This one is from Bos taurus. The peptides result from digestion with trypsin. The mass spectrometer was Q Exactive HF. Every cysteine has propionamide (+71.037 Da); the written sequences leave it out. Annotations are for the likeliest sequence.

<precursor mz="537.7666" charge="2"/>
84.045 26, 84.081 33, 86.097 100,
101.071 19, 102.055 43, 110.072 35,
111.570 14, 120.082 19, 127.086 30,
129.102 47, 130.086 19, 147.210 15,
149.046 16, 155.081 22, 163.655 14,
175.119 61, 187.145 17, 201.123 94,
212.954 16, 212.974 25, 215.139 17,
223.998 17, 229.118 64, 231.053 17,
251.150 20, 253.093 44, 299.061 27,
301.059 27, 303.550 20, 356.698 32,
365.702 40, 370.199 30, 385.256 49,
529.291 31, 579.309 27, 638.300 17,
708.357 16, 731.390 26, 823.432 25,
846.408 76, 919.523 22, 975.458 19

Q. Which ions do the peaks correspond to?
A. 175.119: y1, 385.256: y3, 731.390: y6, 846.408: y7, 975.458: y8, 229.118: b2, 201.123: a2, 84.045: imm E-18, 86.097: imm L/I, 102.055: imm E

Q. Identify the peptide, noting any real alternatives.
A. {"VEDNTMPIR": "confident, 99%"}